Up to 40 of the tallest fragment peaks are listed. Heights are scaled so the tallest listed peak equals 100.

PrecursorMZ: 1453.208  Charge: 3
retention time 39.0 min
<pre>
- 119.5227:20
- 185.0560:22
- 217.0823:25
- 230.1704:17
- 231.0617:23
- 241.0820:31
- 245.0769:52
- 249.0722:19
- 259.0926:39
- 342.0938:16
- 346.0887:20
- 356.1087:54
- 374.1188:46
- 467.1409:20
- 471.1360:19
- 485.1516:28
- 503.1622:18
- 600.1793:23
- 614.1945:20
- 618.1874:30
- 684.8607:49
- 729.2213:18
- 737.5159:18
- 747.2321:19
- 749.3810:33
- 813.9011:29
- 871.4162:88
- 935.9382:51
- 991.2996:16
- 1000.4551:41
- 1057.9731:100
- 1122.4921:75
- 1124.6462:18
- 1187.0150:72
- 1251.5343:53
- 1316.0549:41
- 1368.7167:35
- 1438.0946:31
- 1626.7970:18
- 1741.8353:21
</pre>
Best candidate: (+304.21)-K(+304.21)EEEEDEEDEEDEEEEEDEEDEDEEEDDDD
Chance of being right: 0.99
Mods: a TMTpro tag on the N-terminus and a TMTpro tag on K1
Chemical formula: C157[13C]14H247N33[15N]4O95
Monoisotopic mass: 4356.5985 Da
Intensity explained: 80%
Cleavages seen: 15 of 29
Species: Homo sapiens
Precursor neutral mass: 4356.602 Da
Order not shown by the fragments: E5-D6, E17-D18, E19-D28
Fragment annotation:
- y2, 249.07
- b1, 737.52
- b4, 1124.65
- b6, 1368.72
- b6 2+, 684.86
- b7 2+, 749.38
- b8, 1626.80
- b8 2+, 813.90
- b9, 1741.84
- b9 2+, 871.42
- b10 2+, 935.94
- b11 2+, 1000.46
- b12 2+, 1057.97
- b13 2+, 1122.49
- b14 2+, 1187.02
- b15 2+, 1251.53
- b16 2+, 1316.05
- b18 2+, 1438.09
- y2-H2O, 231.06
- y3-H2O, 346.09
- internal-ED-CO, 217.08
- internal-EE-H2O, 241.08
- internal-ED, 245.08
- internal-EE, 259.09
- internal-EED-H2O, 356.11
- internal-EED, 374.12
- internal-EEED, 503.16

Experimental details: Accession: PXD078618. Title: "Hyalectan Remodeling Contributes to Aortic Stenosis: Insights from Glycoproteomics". The sample derives from Homo sapiens. Conditions of this sample: material: aortic valve leaflet; extract: guanidine HCl extract, glycopeptide enriched (HILIC-Z); multiplexed groups: control valve, noncalcified and calcified regions of diseased valve, pooled reference. Enzyme: trypsin. Instrument and fragmentation method: Orbitrap Ascend, HCD.